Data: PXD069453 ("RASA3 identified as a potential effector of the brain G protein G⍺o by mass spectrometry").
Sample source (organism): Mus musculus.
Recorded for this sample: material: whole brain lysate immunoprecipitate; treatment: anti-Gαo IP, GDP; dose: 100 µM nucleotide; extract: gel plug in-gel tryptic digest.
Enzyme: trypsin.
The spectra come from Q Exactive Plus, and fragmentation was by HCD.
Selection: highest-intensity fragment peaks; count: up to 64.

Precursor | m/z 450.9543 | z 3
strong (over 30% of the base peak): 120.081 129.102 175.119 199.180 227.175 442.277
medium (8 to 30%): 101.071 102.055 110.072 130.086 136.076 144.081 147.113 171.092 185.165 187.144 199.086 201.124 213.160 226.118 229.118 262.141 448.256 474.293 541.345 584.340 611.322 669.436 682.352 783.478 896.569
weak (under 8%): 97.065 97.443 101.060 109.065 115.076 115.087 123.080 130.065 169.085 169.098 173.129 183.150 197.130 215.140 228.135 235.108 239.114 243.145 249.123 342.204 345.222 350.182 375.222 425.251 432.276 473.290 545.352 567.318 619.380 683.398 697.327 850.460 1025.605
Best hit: LLVELNKVPAVR (confidence 99%)
Modified residues: none
Backbone bonds with an ion: 10 of 11
Protein: Phosphatidylinositol 3,4,5-trisphosphate-dependent Rac exchanger 1 protein (Prex1, Q69ZK0)
Position in protein: 153-164
Protein's organism: Mus musculus
Measured neutral mass: 1349.841 Da
Fragment matches: 175.119 is y1 | 345.222 is y3 | 442.277 is y4 | 541.345 is y5 | 669.436 is y6 | 783.478 is y7 | 896.569 is y8 | 1025.605 is y9 | 619.380 is y11^2 | 227.175 is b2 | 425.251 is y4-NH3 | 199.180 is a2 | 102.055 is immonium E